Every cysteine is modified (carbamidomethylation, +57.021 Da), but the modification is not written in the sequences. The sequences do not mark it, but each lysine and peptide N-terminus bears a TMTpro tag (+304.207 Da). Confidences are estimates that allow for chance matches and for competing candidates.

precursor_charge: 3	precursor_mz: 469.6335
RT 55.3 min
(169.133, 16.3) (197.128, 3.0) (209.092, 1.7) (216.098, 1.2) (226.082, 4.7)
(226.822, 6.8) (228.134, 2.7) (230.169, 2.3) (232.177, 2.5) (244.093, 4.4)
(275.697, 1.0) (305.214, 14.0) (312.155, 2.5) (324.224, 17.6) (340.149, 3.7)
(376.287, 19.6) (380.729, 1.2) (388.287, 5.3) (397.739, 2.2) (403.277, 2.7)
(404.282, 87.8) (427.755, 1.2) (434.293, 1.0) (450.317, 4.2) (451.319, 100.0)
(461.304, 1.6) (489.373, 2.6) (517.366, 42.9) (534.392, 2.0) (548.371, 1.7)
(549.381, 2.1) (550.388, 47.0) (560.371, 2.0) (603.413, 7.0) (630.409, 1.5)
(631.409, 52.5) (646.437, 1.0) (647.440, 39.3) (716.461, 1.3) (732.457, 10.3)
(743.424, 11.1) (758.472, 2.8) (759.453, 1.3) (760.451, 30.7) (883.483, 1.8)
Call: VINEPVK
Conf.: very high, 99%
Theoretical neutral mass: 1405.8790 Da; Precursor error: -0.2 ppm; Explained intensity: 91%; Cleavages seen: 6 of 6; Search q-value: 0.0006
Assigned peaks: 451.319 -> y1, 550.388 -> y2, 275.697 -> y2²⁺, 647.440 -> y3, 324.224 -> y3²⁺, 404.282 -> b1, 517.366 -> b2, 631.409 -> b3, 760.451 -> b4, 434.293 -> y1-NH3, 630.409 -> y3-NH3, 758.472 -> y4-H2O, 759.453 -> y4-NH3, 743.424 -> b4-NH3, 376.287 -> a1, 489.373 -> a2, 603.413 -> a3, 732.457 -> a4, 169.133 -> internal PV-CO, 197.128 -> internal PV, 216.098 -> internal NE-CO, 226.082 -> internal NE-H2O, 228.134 -> internal IN, 244.093 -> internal NE, 305.214 -> intact tag

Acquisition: Cleavage enzyme: trypsin. Instrument | Orbitrap Fusion Lumos.